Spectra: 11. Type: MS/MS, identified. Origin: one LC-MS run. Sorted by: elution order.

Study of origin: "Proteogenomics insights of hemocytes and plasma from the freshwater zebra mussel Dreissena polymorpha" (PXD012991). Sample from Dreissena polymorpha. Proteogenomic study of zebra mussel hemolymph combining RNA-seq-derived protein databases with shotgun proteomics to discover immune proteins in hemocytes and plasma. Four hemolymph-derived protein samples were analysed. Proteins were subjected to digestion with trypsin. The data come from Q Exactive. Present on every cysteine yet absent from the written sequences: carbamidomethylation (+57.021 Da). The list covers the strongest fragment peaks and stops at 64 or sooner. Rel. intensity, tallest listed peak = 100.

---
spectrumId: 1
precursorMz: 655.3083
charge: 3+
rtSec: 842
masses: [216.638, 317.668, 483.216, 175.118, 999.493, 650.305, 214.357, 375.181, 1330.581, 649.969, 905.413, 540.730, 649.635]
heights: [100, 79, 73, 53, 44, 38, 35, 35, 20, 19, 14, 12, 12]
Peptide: LKERPMEDSEDSDTRR
Estimated confidence: 90%
Precursor mass error: -1.8 ppm | Matched intensity: 91% | Bonds covered: 6 of 15 | Observed mass: 1962.903 Da | Order not fixed by the main ion series: L1-E7, S9-E10, S12-D13, T14-R15
Annotation: [(175.118, "y1"), (216.638, "y3^2"), (317.668, "y5^2"), (375.181, "y6^2"), (483.216, "y8^2"), (540.730, "y9^2"), (649.635, "p-NH3^3"), (649.969, "p-NH3^3 M+1"), (650.305, "p-NH3^3 M+2"), (999.493, "b8"), (1330.581, "b11")]

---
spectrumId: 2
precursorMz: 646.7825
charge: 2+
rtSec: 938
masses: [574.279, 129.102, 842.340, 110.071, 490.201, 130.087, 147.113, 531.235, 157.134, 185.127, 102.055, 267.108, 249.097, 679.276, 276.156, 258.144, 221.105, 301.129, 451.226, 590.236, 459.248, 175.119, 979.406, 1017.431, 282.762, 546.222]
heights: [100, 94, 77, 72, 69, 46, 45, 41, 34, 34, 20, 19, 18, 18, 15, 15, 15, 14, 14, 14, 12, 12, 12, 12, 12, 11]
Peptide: LAEHYCENEK
Estimated confidence: 99%
Precursor mass error: +0.1 ppm | Matched intensity: 75% | Bonds covered: 7 of 9 | Protein: Inverted formin-2 (DPMN_113086, A0A9D4QQH9) | Protein's organism: Dreissena polymorpha | Observed mass: 1291.550 Da | Order not fixed by the main ion series: C6-N8
Annotation: [(102.055, "imm E"), (110.071, "imm H"), (129.102, "y1-H2O"), (130.087, "y1-NH3"), (147.113, "y1"), (157.134, "a2"), (185.127, "b2"), (249.097, "internal EH-H2O"), (258.144, "y2-H2O"), (267.108, "internal EH"), (276.156, "y2"), (301.129, "internal HY"), (451.226, "b4"), (490.201, "y7^2"), (590.236, "y9^2"), (679.276, "y5"), (842.340, "y6"), (979.406, "y7")]

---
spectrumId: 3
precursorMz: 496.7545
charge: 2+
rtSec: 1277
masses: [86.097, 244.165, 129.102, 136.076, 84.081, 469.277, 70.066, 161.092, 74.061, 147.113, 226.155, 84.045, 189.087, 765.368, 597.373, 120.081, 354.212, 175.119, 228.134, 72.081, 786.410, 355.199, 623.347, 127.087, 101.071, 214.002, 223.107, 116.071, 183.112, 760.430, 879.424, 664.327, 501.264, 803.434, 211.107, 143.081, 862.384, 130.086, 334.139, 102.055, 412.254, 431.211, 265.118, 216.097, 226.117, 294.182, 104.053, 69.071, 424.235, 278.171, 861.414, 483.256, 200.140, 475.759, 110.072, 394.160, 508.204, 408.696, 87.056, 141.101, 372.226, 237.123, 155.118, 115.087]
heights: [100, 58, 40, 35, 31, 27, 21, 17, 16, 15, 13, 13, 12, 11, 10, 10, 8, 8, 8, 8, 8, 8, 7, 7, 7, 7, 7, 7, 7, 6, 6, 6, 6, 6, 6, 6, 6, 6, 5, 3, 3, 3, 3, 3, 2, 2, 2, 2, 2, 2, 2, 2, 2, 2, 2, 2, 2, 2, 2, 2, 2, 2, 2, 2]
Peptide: INTYEQPK
Estimated confidence: 99%
Precursor mass error: -3.0 ppm | Matched intensity: 70% | Bonds covered: 7 of 7 | Observed mass: 991.494 Da | Order not fixed by the main ion series: none
Annotation: [(70.066, "imm P"), (74.061, "imm T"), (84.045, "imm E-H2O"), (84.081, "imm K-NH3"), (86.097, "imm L/I"), (87.056, "imm N"), (101.071, "imm Q"), (102.055, "imm E"), (129.102, "y1-H2O"), (130.086, "y1-NH3"), (136.076, "imm Y"), (147.113, "y1"), (200.140, "a2"), (211.107, "b2-NH3"), (216.097, "internal NT"), (226.117, "internal QP"), (226.155, "y2-H2O"), (228.134, "b2"), (237.123, "internal TY-CO"), (244.165, "y2"), (265.118, "internal TY"), (354.212, "y3-H2O"), (355.199, "y3-NH3"), (372.226, "y3"), (394.160, "internal TYE"), (431.211, "y7-H2O^2"), (483.256, "y4-H2O"), (501.264, "y4"), (508.204, "internal NTYE"), (664.327, "y5"), (765.368, "y6"), (861.414, "y7-H2O"), (862.384, "y7-NH3"), (879.424, "y7")]

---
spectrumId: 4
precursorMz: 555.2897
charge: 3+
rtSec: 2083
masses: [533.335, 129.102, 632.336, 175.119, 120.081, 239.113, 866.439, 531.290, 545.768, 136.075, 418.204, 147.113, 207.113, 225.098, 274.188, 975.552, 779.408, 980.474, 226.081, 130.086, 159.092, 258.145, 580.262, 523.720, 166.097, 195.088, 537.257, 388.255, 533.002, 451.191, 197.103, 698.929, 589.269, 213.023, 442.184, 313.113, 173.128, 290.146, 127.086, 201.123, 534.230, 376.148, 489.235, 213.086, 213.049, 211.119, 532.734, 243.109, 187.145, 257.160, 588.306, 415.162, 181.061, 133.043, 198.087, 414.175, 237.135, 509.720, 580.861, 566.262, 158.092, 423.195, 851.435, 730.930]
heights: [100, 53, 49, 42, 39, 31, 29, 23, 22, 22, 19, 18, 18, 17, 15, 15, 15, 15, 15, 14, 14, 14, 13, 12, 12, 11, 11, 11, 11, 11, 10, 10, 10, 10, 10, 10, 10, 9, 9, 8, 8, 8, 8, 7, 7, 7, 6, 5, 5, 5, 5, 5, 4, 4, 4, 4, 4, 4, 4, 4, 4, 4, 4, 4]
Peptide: HTPESHPDYLVLQK
Estimated confidence: 90%
Precursor mass error: +6.4 ppm | Matched intensity: 30% | Bonds covered: 6 of 13 | Observed mass: 1662.847 Da | Order not fixed by the main ion series: H1-T2, P3-H6, P7-D8, Y9-L10, L12-Q13
Annotation: [(129.102, "y1-H2O"), (130.086, "y1-NH3"), (136.075, "imm Y"), (147.113, "y1"), (211.119, "a2"), (239.113, "b2"), (257.160, "y2-H2O"), (258.145, "y2-NH3"), (376.148, "internal PDY"), (388.255, "y3"), (442.184, "b8-H2O^2"), (451.191, "b8^2"), (489.235, "internal PDYL"), (523.720, "b9-H2O^2"), (534.230, "b5-H2O"), (580.262, "b10-H2O^2"), (588.306, "internal PDYLV"), (589.269, "b10^2"), (975.552, "y8")]

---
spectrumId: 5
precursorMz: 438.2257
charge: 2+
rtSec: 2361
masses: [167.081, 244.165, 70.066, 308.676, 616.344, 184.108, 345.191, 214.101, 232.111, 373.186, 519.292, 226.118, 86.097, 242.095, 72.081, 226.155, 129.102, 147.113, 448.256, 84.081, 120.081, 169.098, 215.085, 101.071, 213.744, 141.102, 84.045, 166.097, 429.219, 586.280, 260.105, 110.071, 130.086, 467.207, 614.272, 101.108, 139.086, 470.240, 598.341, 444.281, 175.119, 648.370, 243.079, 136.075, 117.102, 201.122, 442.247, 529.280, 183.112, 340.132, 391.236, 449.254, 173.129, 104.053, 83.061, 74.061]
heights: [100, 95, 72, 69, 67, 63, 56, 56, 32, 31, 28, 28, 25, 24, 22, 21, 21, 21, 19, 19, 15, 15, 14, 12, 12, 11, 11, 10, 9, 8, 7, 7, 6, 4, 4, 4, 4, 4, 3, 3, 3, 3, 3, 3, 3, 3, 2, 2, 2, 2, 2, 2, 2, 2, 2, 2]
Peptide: QMPAGFPK
Estimated confidence: 99%
Precursor mass error: -0.3 ppm | Matched intensity: 61% | Bonds covered: 6 of 7 | Observed mass: 874.437 Da | Order not fixed by the main ion series: Q1-M2
Annotation: [(70.066, "imm P"), (84.045, "imm Q-NH3"), (84.081, "imm K-NH3"), (101.071, "a1"), (101.108, "imm K"), (104.053, "imm M"), (120.081, "imm F"), (129.102, "y1-H2O"), (130.086, "y1-NH3"), (141.102, "internal PA-CO"), (147.113, "y1"), (169.098, "internal PA"), (226.118, "internal PAG"), (226.155, "y2-H2O"), (232.111, "a2"), (242.095, "b2-H2O"), (243.079, "b2-NH3"), (244.165, "y2"), (260.105, "b2"), (308.676, "y6^2"), (340.132, "b3-NH3"), (373.186, "internal PAGF"), (391.236, "y3"), (429.219, "p-H2O^2"), (448.256, "y4"), (467.207, "b5-H2O"), (470.240, "internal PAGFP"), (519.292, "y5"), (614.272, "b6-H2O"), (616.344, "y6")]

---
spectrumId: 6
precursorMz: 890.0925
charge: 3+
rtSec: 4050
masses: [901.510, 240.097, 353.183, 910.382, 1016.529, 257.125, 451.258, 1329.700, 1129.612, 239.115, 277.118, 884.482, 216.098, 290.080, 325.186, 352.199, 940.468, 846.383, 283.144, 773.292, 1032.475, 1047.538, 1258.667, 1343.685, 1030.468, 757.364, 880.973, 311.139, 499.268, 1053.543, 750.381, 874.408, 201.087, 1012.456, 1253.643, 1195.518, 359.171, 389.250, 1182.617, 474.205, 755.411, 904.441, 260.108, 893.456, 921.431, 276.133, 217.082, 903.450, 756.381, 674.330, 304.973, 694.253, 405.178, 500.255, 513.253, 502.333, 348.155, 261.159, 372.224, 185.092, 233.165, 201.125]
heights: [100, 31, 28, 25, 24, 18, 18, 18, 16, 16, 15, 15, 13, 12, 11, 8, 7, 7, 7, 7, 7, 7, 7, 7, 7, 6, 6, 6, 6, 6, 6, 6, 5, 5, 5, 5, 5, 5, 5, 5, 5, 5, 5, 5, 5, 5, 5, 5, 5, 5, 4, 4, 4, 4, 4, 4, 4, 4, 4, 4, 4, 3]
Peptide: QQIFEAGFECEAELDPSNTLNKK
Estimated confidence: 90%
Precursor mass error: +2.6 ppm | Matched intensity: 68% | Bonds covered: 9 of 22 | Protein: threonine--tRNA ligase (DPMN_048285, A0A9D4DAY6) | Protein's organism: Dreissena polymorpha | Observed mass: 2667.256 Da | Order not fixed by the main ion series: I3-F8, E9-E11, P16-T19, N21-K23
Annotation: [(185.092, "internal PS"), (201.087, "internal EA"), (216.098, "internal NT"), (233.165, "internal IF-CO"), (239.115, "b2-H2O"), (240.097, "b2-NH3"), (257.125, "b2"), (261.159, "internal IF"), (276.133, "internal AGF"), (277.118, "internal FE"), (290.080, "internal EC"), (348.155, "internal FEA"), (352.199, "b3-H2O"), (353.183, "b3-NH3"), (372.224, "y3-NH3"), (389.250, "y3"), (405.178, "internal FEAG"), (451.258, "y8^2"), (499.268, "b4-H2O"), (500.255, "b4-NH3"), (502.333, "y4"), (874.408, "y15^2"), (884.482, "y8-NH3"), (893.456, "a8"), (901.510, "y8"), (921.431, "b8"), (1016.529, "y9"), (1032.475, "b9-H2O"), (1129.612, "y10"), (1258.667, "y11"), (1329.700, "y12")]

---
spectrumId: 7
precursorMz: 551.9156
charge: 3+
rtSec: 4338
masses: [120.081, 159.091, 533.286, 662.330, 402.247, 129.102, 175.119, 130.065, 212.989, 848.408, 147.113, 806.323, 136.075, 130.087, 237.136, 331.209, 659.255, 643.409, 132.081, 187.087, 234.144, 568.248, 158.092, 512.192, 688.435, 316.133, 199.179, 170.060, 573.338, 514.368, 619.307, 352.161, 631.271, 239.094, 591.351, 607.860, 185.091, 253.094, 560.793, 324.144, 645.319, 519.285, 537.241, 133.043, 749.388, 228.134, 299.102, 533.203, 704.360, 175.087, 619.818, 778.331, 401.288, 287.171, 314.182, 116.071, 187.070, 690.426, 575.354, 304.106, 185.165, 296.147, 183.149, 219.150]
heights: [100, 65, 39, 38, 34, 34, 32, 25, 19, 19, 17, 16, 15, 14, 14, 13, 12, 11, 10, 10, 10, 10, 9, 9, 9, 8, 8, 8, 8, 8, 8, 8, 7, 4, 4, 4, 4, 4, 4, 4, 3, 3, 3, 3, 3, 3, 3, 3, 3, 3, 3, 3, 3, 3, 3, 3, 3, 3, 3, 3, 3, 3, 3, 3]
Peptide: VHDCFFWEMAGVR
Estimated confidence: 99%
Precursor mass error: +1.3 ppm | Matched intensity: 57% | Bonds covered: 10 of 12 | Protein: Uncharacterized protein (DPMN_025763, A0A9D4LS31) | Protein's organism: Dreissena polymorpha | Observed mass: 1652.725 Da | Order not fixed by the main ion series: V1-H2, G11-V12
Annotation: [(120.081, "imm F"), (133.043, "imm C(cam)"), (158.092, "y1-NH3"), (159.091, "imm W"), (175.119, "y1"), (228.134, "internal AGV"), (237.136, "b2"), (253.094, "internal HD"), (314.182, "y3-NH3"), (331.209, "y3"), (352.161, "b3"), (402.247, "y4"), (512.192, "b4"), (533.286, "y5"), (659.255, "b5"), (662.330, "y6"), (778.331, "a6"), (806.323, "b6"), (848.408, "y7")]

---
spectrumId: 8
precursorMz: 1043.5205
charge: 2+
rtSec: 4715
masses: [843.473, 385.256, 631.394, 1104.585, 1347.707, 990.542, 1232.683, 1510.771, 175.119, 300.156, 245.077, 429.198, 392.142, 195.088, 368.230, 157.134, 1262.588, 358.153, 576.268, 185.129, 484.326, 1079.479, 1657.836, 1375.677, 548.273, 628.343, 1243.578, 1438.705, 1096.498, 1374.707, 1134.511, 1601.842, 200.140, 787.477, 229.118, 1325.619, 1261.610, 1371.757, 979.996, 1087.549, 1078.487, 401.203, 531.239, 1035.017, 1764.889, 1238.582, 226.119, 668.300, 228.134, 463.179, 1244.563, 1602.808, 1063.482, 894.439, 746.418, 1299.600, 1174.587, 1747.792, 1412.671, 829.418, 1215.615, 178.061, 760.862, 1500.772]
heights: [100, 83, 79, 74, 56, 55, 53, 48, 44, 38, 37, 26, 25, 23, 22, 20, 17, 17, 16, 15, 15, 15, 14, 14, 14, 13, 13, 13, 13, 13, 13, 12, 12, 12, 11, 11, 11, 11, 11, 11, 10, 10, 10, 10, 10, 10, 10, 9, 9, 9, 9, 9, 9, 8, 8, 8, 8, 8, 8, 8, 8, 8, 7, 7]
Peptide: ALDEFYDKNFPDFVPLR
Estimated confidence: 99%
Precursor mass error: +2.7 ppm | Matched intensity: 68% | Bonds covered: 14 of 16 | Protein: H(+)-transporting two-sector ATPase (DPMN_076051, A0A9D3YIE1) | Protein's organism: Dreissena polymorpha | Observed mass: 2085.026 Da | Order not fixed by the main ion series: A1-L2, P15-L16
Annotation: [(157.134, "a2"), (175.119, "y1"), (185.129, "b2"), (229.118, "internal LD"), (245.077, "internal DE"), (300.156, "b3"), (368.230, "y3-NH3"), (385.256, "y3"), (401.203, "a4"), (429.198, "b4"), (484.326, "y4"), (548.273, "a5"), (576.268, "b5"), (631.394, "y5"), (746.418, "y6"), (829.418, "y13^2"), (843.473, "y7"), (990.542, "y8"), (1078.487, "b9-H2O"), (1079.479, "b9-NH3"), (1087.549, "y9-NH3"), (1096.498, "b9"), (1104.585, "y9"), (1232.683, "y10"), (1347.707, "y11"), (1510.771, "y12"), (1657.836, "y13")]

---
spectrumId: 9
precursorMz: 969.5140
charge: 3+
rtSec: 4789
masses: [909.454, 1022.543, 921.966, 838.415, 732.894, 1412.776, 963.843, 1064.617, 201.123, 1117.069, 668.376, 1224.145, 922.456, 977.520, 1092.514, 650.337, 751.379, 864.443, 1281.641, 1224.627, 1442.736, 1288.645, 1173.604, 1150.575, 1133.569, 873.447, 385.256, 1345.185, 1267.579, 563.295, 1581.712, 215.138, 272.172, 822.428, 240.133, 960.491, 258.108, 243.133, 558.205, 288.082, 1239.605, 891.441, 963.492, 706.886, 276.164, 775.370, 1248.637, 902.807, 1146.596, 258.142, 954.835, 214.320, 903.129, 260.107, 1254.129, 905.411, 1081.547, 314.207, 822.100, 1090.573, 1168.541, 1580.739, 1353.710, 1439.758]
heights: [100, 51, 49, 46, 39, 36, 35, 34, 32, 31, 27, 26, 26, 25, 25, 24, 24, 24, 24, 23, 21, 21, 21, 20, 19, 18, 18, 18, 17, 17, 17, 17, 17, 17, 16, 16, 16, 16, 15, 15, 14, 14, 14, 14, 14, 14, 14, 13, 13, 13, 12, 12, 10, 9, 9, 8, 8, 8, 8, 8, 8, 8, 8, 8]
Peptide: SILETIANESVREERDYLLLTGQTR
Estimated confidence: 90%
Precursor mass error: +1.9 ppm | Matched intensity: 34% | Bonds covered: 7 of 24 | Observed mass: 2905.520 Da | Order not fixed by the main ion series: S1-I2, E4-E13, Y17-Q23, T24-R25
Annotation: [(201.123, "b2"), (276.164, "y2"), (314.207, "b3"), (668.376, "y11^2"), (732.894, "y12^2"), (864.443, "b15^2"), (902.807, "y23^3"), (921.966, "b16^2"), (963.492, "p-H2O^3"), (963.843, "p-NH3^3"), (1064.617, "y9"), (1081.547, "y18-NH3^2"), (1117.069, "y19-NH3^2"), (1173.604, "y20-NH3^2"), (1224.145, "y21-NH3^2"), (1288.645, "y22-NH3^2"), (1345.185, "y23-NH3^2"), (1353.710, "y23^2"), (1442.736, "b13")]
Likely interfering peptide: EKLCYVALDFEQEMQIASTSSSLEK/3 at m/z 969.46, with b2 258.142, y6 650.337, y7 751.379, y8 838.415, y9 909.454, y10 1022.543, b10 1239.605, y12 1281.641

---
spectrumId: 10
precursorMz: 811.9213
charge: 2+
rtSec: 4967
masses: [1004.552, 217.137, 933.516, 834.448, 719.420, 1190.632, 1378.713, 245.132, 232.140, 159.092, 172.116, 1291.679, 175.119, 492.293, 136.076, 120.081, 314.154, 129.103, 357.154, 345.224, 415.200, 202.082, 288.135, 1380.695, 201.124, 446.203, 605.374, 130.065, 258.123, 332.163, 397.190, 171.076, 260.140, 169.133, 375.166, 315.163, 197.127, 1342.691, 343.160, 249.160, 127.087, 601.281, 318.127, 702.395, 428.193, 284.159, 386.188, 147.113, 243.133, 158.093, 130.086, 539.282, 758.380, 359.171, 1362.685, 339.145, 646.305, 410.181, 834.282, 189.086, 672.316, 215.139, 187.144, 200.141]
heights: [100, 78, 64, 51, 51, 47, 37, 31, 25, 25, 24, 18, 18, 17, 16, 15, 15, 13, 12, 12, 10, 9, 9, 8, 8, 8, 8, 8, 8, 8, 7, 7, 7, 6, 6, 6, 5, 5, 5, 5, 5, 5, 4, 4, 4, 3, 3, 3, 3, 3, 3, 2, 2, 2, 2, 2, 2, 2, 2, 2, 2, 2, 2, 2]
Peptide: MLSTWAVDNLFIGR
Estimated confidence: 99%
Precursor mass error: -0.4 ppm | Matched intensity: 82% | Bonds covered: 12 of 13 | Observed mass: 1621.828 Da | Order not fixed by the main ion series: M1-L2
Annotation: [(120.081, "imm F"), (158.093, "y1-NH3"), (159.092, "imm W"), (171.076, "internal ST-H2O"), (175.119, "y1"), (189.086, "internal ST"), (201.124, "internal LS"), (217.137, "a2"), (232.140, "y2"), (245.132, "b2"), (258.123, "internal WA"), (260.140, "internal TW-CO"), (288.135, "internal TW"), (314.154, "b3-H2O"), (332.163, "b3"), (343.160, "internal DNL"), (345.224, "y3"), (357.154, "internal STW-H2O"), (359.171, "internal TWA"), (375.166, "internal STW"), (415.200, "b4-H2O"), (446.203, "internal STWA"), (492.293, "y4"), (601.281, "b5-H2O"), (605.374, "y5"), (672.316, "b6-H2O"), (702.395, "y6-NH3"), (719.420, "y6"), (834.448, "y7"), (933.516, "y8"), (1004.552, "y9"), (1190.632, "y10"), (1291.679, "y11"), (1378.713, "y12")]

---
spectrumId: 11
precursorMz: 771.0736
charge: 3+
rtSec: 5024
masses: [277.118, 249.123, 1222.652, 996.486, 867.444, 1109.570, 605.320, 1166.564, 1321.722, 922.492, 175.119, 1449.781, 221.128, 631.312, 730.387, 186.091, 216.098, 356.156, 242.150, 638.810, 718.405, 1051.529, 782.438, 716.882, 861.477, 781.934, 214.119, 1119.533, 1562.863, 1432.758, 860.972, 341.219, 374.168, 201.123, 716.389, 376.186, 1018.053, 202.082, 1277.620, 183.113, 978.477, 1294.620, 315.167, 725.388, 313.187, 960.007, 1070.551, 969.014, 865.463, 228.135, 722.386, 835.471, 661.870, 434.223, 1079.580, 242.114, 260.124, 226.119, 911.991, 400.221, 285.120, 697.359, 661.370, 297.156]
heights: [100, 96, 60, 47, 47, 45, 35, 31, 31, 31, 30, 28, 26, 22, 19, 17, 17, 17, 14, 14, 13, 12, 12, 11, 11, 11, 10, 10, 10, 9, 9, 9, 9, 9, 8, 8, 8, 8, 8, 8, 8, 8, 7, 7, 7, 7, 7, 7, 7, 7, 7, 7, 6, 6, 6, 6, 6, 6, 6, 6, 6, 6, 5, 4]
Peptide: FEVNTSAIQVLIEHVNNLDR
Estimated confidence: 99%
Precursor mass error: +0.9 ppm | Matched intensity: 71% | Bonds covered: 13 of 19 | Protein: Clathrin heavy chain (DPMN_010657, A0A9D4N2J7) | Protein's organism: Dreissena polymorpha | Observed mass: 2310.199 Da | Order not fixed by the main ion series: F1-E2, N4-T5, S6-A7, N16-D19
Annotation: [(175.119, "y1"), (214.119, "internal VN"), (216.098, "internal NT"), (228.135, "internal QV"), (242.114, "internal TSA-H2O"), (242.150, "internal IQ"), (249.123, "a2"), (260.124, "internal TSA"), (277.118, "b2"), (297.156, "internal VNT-H2O"), (313.187, "internal AIQ"), (315.167, "internal VNT"), (341.219, "internal IQV"), (374.168, "internal NTSA"), (376.186, "b3"), (400.221, "internal SAIQ"), (434.223, "y7^2"), (631.312, "y5"), (661.370, "y11^2"), (661.870, "y11^2 M+1"), (716.389, "y12-H2O^2"), (716.882, "y12-NH3^2"), (725.388, "y12^2"), (730.387, "y6"), (781.934, "y13^2"), (782.438, "y13^2 M+1"), (860.972, "y15^2"), (861.477, "y15^2 M+1"), (867.444, "y7"), (960.007, "y17-NH3^2"), (978.477, "y8-H2O"), (996.486, "y8"), (1018.053, "y18^2"), (1109.570, "y9"), (1222.652, "y10"), (1321.722, "y11"), (1432.758, "y12-NH3"), (1449.781, "y12"), (1562.863, "y13")]